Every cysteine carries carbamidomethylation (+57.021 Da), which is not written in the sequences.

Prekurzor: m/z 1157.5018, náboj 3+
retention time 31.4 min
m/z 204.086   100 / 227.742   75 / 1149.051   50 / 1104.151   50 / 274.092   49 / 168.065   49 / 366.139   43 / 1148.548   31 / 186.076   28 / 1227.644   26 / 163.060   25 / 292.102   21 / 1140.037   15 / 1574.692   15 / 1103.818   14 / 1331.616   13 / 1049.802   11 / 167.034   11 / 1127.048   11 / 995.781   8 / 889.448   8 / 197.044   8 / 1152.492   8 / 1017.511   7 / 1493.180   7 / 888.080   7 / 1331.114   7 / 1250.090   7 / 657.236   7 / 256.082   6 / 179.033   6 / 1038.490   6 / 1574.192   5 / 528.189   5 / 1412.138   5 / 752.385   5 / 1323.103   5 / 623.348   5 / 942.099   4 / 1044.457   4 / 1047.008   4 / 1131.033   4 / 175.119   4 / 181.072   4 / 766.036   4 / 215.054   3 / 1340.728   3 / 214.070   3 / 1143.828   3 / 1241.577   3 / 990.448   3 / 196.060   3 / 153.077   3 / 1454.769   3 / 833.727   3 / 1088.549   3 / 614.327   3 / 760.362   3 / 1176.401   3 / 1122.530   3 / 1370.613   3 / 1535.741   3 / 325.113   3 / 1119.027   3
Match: unassigned
Observed mass: 3469.484 Da

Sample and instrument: The protein sample was treated with trypsin for digestion. Fragmentation technique: HCD.